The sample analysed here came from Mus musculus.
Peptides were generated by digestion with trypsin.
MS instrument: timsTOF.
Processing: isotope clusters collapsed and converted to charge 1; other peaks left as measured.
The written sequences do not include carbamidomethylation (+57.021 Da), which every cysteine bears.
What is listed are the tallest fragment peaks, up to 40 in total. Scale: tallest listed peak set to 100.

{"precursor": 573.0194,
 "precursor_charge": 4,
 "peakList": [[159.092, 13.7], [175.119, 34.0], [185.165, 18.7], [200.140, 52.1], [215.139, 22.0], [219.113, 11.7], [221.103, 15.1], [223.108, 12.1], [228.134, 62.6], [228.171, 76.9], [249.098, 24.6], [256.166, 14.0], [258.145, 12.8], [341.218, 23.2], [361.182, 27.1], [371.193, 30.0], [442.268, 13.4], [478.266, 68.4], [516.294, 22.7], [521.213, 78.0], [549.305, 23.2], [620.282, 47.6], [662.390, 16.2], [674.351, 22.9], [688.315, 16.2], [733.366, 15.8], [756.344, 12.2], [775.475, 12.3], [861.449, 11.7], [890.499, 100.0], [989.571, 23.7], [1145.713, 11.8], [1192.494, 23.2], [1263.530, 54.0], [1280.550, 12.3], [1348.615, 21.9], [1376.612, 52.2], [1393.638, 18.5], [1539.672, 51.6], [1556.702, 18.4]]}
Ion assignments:
ion	m/z
y4+	521.213
b11-NH3+	1263.530
b12-NH3+	1376.612
b13-NH3+	1539.672
y5+	620.282
y1+	175.119
y3+	361.182
b2-NH3+	249.098
b10-NH3+	1192.494
b12+	1393.638
b13+	1556.702
b12-H2O++	688.315
y6+	733.366
b11+	1280.550
Peptide matches:
#1 QHLCGPHLVEALYLVCGER, carrying a calcium ion in place of two protons (+37.947 Da) at an undetermined site	weak
Neutral mass: 2288.048 Da